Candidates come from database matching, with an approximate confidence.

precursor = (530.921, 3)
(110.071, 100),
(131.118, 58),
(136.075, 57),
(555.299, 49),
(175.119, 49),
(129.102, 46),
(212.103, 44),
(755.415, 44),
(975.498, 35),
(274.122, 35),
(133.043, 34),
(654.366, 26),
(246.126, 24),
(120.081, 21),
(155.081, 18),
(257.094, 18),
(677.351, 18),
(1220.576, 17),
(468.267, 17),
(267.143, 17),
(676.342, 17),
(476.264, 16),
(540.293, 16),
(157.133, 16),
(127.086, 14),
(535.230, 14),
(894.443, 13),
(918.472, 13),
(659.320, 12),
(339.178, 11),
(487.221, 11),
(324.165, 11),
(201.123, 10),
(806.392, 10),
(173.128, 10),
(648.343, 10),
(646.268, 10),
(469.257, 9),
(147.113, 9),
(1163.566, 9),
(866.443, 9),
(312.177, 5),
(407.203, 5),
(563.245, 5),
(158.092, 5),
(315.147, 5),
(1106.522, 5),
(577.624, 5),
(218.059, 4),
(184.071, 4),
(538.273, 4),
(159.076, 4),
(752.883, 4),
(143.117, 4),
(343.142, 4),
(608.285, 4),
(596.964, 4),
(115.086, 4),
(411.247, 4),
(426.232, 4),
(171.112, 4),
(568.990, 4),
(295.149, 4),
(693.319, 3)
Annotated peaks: 175.119 = y1 +R, 312.177 = y2 +H, 411.247 = y3 +V, 468.267 = y4 +G, 555.299 = y5 +S, 654.366 = y6 +V, 755.415 = y7 +T, 918.472 = y8 +Y, 975.498 = y9 +G, 1163.566 = y11 +GM, 1220.576 = y12 +G, 659.320 = y13++ +P, 274.122 = b2 +IC[Carbamidomethyl], 158.092 = y1-NH3, 295.149 = y2-NH3, 538.273 = y5-NH3, 246.126 = a2, 127.086 = internal-PG-CO, 155.081 = internal-PG, 173.128 = internal-TV-CO, 201.123 = internal-TV, 212.103 = internal-PGG, 343.142 = internal-PGGM, 110.071 = imm. H, 133.043 = imm. C(cam), 136.075 = imm. Y
Peptide call: IC[Carbamidomethyl]PGGMGYTVSGVHR - confident
PTMs: carbamidomethylation on C2
Elemental formula: C67H107N21O20S2
Bond coverage: 12 of 14
Measured neutral mass: 1589.741 Da

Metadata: The sample is from Homo sapiens. Experimental condition: clinical group: rheumatoid arthritis; material: CD8+ T cells; treatment: tocilizumab; time: 4 months; method: LC-MS/MS Q Exactive. Tandem mass spectra were obtained by HCD.